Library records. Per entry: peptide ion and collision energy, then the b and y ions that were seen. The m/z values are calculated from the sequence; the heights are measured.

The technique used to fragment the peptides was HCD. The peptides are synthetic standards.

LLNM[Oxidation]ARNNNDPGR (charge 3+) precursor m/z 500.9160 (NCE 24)
* 175.119 -> 0.006 = y1
* 227.175 -> 0.151 = b2
* 329.193 -> 0.257 = y3
* 341.218 -> 0.017 = b3
* 358.200 -> 0.008 = b6++
* 415.221 -> 0.004 = b7++
* 444.220 -> 0.019 = y4
* 471.729 -> 0.025 = y8++
* 472.243 -> 0.012 = b8++
* 488.254 -> 0.013 = b4
* 507.247 -> 0.079 = y9++
* 529.264 -> 0.009 = b9++
* 558.263 -> 0.008 = y5
* 580.765 -> 0.070 = y10++
* 586.777 -> 0.052 = b10++
* 637.786 -> 1.000 = y11++
* 672.306 -> 0.007 = y6
* 694.328 -> 0.223 = y12++
* 786.349 -> 0.011 = y7

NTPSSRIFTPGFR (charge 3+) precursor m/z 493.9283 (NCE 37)
* 175.119 -> 0.389 = y1
* 216.098 -> 0.098 = b2
* 238.634 -> 0.047 = y4++
* 379.209 -> 0.035 = y3
* 476.262 -> 0.318 = y4
* 540.801 -> 0.062 = y9++
* 577.309 -> 0.060 = y5
* 584.317 -> 0.371 = y10++
* 632.844 -> 1.000 = y11++
* 683.367 -> 0.031 = y12++
* 724.378 -> 0.177 = y6
* 837.462 -> 0.085 = y7

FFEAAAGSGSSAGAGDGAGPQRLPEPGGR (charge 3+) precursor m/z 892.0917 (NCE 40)
* 175.119 -> 0.181 = y1
* 232.140 -> 0.032 = y2
* 289.162 -> 0.021 = y3
* 295.144 -> 0.400 = b2
* 386.215 -> 1.000 = y4
* 424.187 -> 0.155 = b3
* 495.224 -> 0.049 = b4
* 515.257 -> 0.026 = y5
* 553.807 -> 0.021 = y10++
* 566.261 -> 0.018 = b5
* 582.318 -> 0.042 = y11++
* 612.310 -> 0.317 = y6
* 617.836 -> 0.017 = y12++
* 646.347 -> 0.961 = y13++
* 703.860 -> 0.015 = y14++
* 725.394 -> 0.119 = y7
* 732.371 -> 0.022 = y15++
* 767.890 -> 0.018 = y16++
* 796.400 -> 0.064 = y17++
* 831.919 -> 0.039 = y18++
* 875.435 -> 0.045 = y19++
* 918.951 -> 0.023 = y20++
* 947.462 -> 0.051 = y21++
* 990.978 -> 0.032 = y22++
* 1019.488 -> 0.119 = y23++
* 1055.007 -> 0.093 = y24++
* 1090.526 -> 0.047 = y25++
* 1126.044 -> 0.046 = y26++
* 1190.565 -> 0.026 = y27++
* 1291.687 -> 0.025 = y13